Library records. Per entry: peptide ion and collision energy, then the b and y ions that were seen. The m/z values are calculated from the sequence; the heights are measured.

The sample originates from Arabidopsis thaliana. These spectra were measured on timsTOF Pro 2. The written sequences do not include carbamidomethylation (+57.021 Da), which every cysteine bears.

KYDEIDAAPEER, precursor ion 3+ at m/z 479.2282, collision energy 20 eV
265.632/843 "y4++"
304.162/531 "y2+"
382.677/999 "b6++"
407.193/658 "b3+"
433.204/570 "y3+"
530.257/794 "y4+"
536.235/526 "b4+"
601.294/551 "y5+"
649.319/517 "b5+"
672.331/180 "y6+"
764.346/497 "b6+"
787.358/195 "y7+"
835.383/356 "b7+"
906.420/317 "b8+"

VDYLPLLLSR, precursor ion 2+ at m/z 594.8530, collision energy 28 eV
262.151/406 "y2+"
375.235/699 "y3+"
378.166/796 "b3+"
491.250/999 "b4+"
601.403/739 "y5+"
698.456/585 "y6+"
701.387/715 "b6+"
811.540/837 "y7+"
974.603/601 "y8+"

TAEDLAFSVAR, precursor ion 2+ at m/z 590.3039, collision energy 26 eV
246.156/999 "y2+"
417.162/704 "b4+"
432.257/349 "y4+"
579.325/550 "y5+"
650.362/610 "y6+"
763.446/603 "y7+"
878.473/590 "y8+"
1007.516/409 "y9+"
1078.553/510 "y10+"

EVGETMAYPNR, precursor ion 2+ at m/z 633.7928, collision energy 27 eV
386.215/525 "y3+"
415.182/999 "b4+"
549.278/360 "y4+"
620.315/689 "y5+"
718.308/316 "b7+"
751.356/771 "y6+"
852.403/443 "y7+"
881.371/221 "b8+"
981.446/569 "y8+"
1038.467/576 "y9+"

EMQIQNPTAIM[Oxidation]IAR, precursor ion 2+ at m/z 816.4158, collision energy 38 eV
261.090/748 "b2+"
389.149/410 "b3+"
502.233/999 "b4+"
506.276/405 "y4+"
619.360/405 "y5+"
744.334/471 "b6+"
888.497/912 "y8+"
1002.540/246 "y9+"
1130.599/733 "y10+"
1243.683/46 "y11+"